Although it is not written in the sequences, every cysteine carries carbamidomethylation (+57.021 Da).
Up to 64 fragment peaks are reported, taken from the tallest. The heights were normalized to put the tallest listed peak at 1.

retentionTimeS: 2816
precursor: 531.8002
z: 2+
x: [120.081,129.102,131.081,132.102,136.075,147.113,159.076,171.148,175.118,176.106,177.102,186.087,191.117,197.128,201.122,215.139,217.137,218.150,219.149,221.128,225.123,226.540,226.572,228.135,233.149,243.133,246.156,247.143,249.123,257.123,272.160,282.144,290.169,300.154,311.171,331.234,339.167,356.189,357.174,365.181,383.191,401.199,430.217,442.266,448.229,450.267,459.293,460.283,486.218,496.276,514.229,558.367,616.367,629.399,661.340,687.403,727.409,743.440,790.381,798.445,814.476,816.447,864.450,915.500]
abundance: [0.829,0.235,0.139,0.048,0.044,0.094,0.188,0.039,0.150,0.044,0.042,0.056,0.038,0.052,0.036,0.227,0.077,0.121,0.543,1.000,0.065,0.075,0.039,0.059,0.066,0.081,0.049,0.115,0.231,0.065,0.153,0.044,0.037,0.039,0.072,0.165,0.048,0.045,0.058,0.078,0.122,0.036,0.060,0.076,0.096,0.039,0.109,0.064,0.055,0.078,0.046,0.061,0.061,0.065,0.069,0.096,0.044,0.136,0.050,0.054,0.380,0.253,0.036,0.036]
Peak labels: 120.081 is imm F; 129.102 is y1-H2O; 147.113 is y1; 186.087 is int. AN; 201.122 is y2-NH3; 218.150 is y2; 221.128 is a2; 228.135 is int. VQ; 249.123 is b2; 257.123 is int. ANA; 331.234 is y3; 442.266 is y4-NH3; 459.293 is y4; 629.399 is y6; 743.440 is y7; 814.476 is y8
Putative IDs:
  TFANAVQLAK, secure, 99%
Modifications: none; Calculated mass: 1061.5869 Da; Explained intensity: 47%; Cleavages seen: 7 of 9; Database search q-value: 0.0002; Protein match: Alpha-mannosidase (Ferpe_1013, H9UC79)

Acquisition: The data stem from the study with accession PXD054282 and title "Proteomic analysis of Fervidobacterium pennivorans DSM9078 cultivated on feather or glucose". Sampled organism(s): Fervidobacterium pennivorans DSM 9078. Sample details: strain: DSM 9078; genome: CP003260. Enzyme used for proteolysis: trypsin. MS instrument: Orbitrap Exploris 480.